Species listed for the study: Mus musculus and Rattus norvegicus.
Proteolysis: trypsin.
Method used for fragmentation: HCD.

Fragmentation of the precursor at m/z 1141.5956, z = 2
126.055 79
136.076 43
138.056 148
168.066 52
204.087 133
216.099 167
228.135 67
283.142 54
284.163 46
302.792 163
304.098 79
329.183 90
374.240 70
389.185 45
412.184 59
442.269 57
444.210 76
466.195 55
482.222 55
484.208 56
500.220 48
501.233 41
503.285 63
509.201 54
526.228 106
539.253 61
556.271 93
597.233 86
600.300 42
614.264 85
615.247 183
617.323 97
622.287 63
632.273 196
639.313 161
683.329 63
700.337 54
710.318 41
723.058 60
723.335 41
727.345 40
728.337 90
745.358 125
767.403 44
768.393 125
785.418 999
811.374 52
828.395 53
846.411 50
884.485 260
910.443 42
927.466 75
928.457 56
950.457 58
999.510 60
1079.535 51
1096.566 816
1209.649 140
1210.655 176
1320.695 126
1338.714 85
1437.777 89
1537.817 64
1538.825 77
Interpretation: TNLDGMITVQLPDVPANENIK (very high)
Mods: none; Monoisotopic mass: 2281.1624 Da; Precursor mass error: +6.2 ppm; Cleavages seen: 15 of 20; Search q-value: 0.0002; Measured neutral mass: 2281.177 Da; Order not shown by the fragments: T1-N2, V9-Q10, P15-A16, N19-K21
Peaks accounted for: {"216.099": "b2", "228.135": "int. NL", "283.142": "int. PAN", "304.098": "int. DGM", "329.183": "b3", "374.240": "y3", "412.184": "int. PANE", "442.269": "int. ITVQ", "444.210": "b4", "484.208": "b5-17", "501.233": "b5", "503.285": "y4", "526.228": "int. PANEN", "600.300": "y5-17", "614.264": "b6-18", "615.247": "b6-17", "617.323": "y5", "632.273": "b6", "639.313": "int. PANENI", "727.345": "b7-18", "728.337": "b7-17", "745.358": "b7", "767.403": "y7-18", "768.393": "y7-17", "785.418": "y7", "828.395": "b8-18", "846.411": "b8", "884.485": "y8", "927.466": "b9-18", "999.510": "y9", "1079.535": "y10-17", "1096.566": "y10", "1209.649": "y11", "1210.655": "y11 isotope", "1320.695": "y12-17", "1537.817": "y14", "1538.825": "y14 isotope"}